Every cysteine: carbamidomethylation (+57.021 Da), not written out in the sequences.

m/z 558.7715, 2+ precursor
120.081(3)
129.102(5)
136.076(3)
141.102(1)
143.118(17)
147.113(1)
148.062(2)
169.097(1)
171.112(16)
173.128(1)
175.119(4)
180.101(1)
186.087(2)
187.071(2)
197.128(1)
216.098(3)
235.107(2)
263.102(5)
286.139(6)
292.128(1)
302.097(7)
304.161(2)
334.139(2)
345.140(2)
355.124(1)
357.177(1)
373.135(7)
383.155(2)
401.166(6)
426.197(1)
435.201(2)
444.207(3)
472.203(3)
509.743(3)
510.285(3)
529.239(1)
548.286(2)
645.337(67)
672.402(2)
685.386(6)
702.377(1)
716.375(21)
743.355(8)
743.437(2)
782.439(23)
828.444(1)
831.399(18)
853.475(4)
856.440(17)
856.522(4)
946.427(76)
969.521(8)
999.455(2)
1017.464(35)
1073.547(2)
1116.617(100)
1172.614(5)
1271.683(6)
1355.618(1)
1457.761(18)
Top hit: LGADDIMPER (prob. 50%); else LGDADIMPER (prob. 45%)
Observed mass: 1115.528 Da
Peak annotations (best match): 143.118 [a_2]; 171.112 [b_2]; 175.119 [y_1]; 302.097 [int(ADD)]; 304.161 [y_2]; 357.177 [b_4]; 444.207 [a_5]; 472.203 [b_5]; 645.337 [y_5]; 946.427 [y_8]

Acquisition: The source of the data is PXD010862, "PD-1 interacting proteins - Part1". The sample was taken from Mus musculus. Recorded for this sample: material: CD4+ effector T cells; extract: Strep-Tactin affinity purification of PD-1 complexes. Protein digestion was performed with trypsin. MS used: Orbitrap Fusion Lumos. Peaks come from MaxQuant's processed lists, in which most multiply charged fragments are given as 1+.